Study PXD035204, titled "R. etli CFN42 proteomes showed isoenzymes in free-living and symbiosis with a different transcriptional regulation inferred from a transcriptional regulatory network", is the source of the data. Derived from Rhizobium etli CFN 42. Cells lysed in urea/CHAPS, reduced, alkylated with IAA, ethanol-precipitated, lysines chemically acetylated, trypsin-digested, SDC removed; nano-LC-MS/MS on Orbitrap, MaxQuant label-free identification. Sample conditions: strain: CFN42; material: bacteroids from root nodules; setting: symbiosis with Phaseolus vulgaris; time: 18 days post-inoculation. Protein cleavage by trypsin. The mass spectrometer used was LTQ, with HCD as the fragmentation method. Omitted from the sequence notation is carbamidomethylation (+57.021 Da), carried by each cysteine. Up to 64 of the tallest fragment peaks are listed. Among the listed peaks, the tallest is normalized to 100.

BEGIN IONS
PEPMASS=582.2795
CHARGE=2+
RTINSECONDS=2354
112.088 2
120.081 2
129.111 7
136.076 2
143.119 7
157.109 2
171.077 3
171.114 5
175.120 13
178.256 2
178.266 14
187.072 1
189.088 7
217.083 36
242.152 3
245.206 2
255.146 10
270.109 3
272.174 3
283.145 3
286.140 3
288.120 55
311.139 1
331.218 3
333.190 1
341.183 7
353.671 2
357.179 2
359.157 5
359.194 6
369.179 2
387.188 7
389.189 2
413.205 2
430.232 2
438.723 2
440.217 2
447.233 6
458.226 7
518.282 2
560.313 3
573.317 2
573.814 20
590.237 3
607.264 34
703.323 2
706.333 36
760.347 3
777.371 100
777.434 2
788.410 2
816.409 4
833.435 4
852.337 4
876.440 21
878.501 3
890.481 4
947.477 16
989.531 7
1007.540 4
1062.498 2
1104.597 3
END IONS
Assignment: TDAVAVCNTGR (confidence 99%)
PTMs: only the fixed ones
Chemical formula: C45H78N16O18S
Precursor error: +3.8 ppm
Share of listed intensity explained: 75%
Source protein: Probable urease-associated protein (RHE_CH03306, Q2K516)
Neutral mass: 1162.544 Da
Residues the ladder does not order: T9-G10
Identified fragments:
ion	m/z
imm R-NH3	112.09
internal AV-CO	143.12
y1-H2O	157.11
internal AV	171.11
y1	175.12
internal DA	187.07
a2	189.09
b2	217.08
internal AVA	242.15
b3-H2O	270.11
internal DAV	286.14
b3	288.12
y3	333.19
y6++	353.67
internal DAVA	357.18
a4	359.19
b4-H2O	369.18
b4	387.19
y7++	389.19
a5	430.23
y8++	438.72
b5-H2O	440.22
y4	447.23
b5	458.23
y5-NH3	590.24
y5	607.26
y6	706.33
y7-NH3	760.35
y7	777.37
y8	876.44
y9	947.48
y10	1062.50